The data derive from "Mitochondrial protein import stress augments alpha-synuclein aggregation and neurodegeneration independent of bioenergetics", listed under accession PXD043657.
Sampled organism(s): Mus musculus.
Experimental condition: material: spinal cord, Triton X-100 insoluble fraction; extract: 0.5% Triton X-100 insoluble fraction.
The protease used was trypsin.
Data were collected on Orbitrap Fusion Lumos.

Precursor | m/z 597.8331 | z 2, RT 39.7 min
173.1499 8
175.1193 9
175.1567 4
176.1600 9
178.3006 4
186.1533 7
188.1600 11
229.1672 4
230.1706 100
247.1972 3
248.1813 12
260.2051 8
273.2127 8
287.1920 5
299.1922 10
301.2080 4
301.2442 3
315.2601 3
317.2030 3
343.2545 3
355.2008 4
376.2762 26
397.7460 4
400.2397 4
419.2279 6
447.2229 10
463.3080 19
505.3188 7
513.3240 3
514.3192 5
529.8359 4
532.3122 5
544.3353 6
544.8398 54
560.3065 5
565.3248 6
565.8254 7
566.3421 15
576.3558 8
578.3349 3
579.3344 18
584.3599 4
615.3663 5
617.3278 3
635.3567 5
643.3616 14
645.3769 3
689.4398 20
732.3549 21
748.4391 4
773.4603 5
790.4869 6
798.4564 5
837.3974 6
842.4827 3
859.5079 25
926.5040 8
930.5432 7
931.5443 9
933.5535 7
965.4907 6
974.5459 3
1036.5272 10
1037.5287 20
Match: [+229.1629]-GC[+57.0215]LGN[+0.9840]SK[+229.1629]
ID confidence: firm, 99%
Modifications: a TMT 6/10/11-plex tag on the N-terminus, carbamidomethylation on C2, deamidation on N5 and a TMT 6/10/11-plex tag on K7
Error: +3.0 ppm
Backbone bonds with an ion: 6 of 6
Stretches of unproven order: none
What each peak is: cleaved tag (230.17), b1 (287.19), y1 (376.28), a2 (419.23), b2 (447.22), y2 (463.31), a3 (532.31), b3 (560.31), y3 (578.33), b4 (617.33), y4 (635.36), b5 (732.35), y5 (748.44)